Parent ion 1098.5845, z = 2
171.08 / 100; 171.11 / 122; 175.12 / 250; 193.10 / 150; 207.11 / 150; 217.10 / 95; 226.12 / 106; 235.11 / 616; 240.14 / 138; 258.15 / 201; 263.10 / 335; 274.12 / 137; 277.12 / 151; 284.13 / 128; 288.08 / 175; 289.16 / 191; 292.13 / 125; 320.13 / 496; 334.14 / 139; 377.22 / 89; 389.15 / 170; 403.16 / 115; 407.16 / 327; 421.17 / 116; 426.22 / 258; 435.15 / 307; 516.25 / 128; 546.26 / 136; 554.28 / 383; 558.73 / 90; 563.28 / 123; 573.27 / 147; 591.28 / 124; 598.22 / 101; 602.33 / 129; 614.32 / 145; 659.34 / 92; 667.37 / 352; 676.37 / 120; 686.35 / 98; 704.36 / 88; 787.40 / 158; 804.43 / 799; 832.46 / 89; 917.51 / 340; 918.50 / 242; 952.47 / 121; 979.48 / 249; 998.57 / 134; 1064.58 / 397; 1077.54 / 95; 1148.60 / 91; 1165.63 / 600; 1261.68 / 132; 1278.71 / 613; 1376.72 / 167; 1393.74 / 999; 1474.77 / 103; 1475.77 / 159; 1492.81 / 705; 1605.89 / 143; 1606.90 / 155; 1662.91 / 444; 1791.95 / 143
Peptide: LGSFEGLVN(deam)LTFIHLQHNR 99%
Chemical formula: C100H154N28O28
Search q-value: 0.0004
Neutral mass: 2195.154 Da
Order taken from the database: L1-G2
Fragment annotation:
- 171.11: b2+
- 175.12: y1+
- 207.11: internal SF-CO
- 217.10: internal SF-H2O
- 235.11: internal SF
- 240.14: b3-H2O+
- 258.15: b3+
- 274.12: internal GSF-H2O
- 277.12: internal FE
- 289.16: y2+
- 292.13: internal GSF
- 334.14: internal FEG
- 421.17: internal GSFE
- 426.22: y3+
- 554.28: y4+
- 563.28: a6+
- 573.27: b6-H2O+
- 591.28: b6+
- 667.37: y5+
- 676.37: a7+
- 686.35: b7-H2O+
- 704.36: b7+
- 787.40: y6-NH3+
- 804.43: y6+
- 917.51: y7+
- 1064.58: y8+
- 1148.60: y9-NH3+
- 1165.63: y9+
- 1261.68: y10-NH3+
- 1278.71: y10+
- 1376.72: y11-NH3+
- 1393.74: y11+
- 1492.81: y12+
- 1605.89: y13+
- 1606.90: y13+ isotope
- 1662.91: y14+
- 1791.95: y15+

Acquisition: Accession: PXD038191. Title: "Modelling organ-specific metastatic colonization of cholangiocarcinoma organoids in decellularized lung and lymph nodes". Sample origin: Homo sapiens. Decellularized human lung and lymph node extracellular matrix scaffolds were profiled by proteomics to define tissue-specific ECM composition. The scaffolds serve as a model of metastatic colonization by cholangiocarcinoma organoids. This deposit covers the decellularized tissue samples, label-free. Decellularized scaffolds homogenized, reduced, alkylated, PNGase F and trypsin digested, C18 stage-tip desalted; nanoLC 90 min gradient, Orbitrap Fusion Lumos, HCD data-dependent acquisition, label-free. Conditions of this sample: material: decellularized lung tissue. The protein sample was treated with trypsin for digestion. Instrument and fragmentation method: Orbitrap Fusion Lumos, HCD.